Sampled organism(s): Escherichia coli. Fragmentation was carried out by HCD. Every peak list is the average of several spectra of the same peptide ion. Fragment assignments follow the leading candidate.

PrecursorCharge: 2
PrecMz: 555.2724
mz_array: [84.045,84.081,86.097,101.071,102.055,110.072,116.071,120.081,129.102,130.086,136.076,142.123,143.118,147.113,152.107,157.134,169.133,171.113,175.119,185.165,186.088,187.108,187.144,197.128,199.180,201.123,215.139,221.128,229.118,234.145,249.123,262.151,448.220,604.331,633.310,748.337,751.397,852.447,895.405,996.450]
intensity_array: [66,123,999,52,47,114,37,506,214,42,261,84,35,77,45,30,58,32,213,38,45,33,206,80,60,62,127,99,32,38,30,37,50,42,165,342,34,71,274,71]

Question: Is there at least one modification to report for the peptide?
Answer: Yes, it has deamidation on N4.

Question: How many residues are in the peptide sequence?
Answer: Residue count: 9.

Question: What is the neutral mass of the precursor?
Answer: A neutral mass of 1108.530 Da follows from (m/z − 1.00728) × 2.

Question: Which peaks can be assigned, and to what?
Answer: 84.045 [imm Q-NH3], 86.097 [imm L/I], 101.071 [imm Q], 120.081 [imm F], 175.119 [y1], 186.088 [int(GQ)], 187.144 [a2], 197.128 [b2-H2O], 215.139 [b2], 221.128 [int(TF-CO)], 249.123 [int(TF)], 262.151 [y2], 633.310 [y5], 748.337 [y6], 895.405 [y7], 996.450 [y8]

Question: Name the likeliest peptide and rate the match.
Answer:
1) LTFN(deam)GQWSR (confident)

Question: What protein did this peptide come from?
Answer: Replicative DNA helicase DnaB (dnaB, P0ACB0), residues 451 to 459.

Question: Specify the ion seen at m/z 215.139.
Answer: The ion at m/z 215.139 is b2, corresponding to the first 2 residues (LT), charge 1+.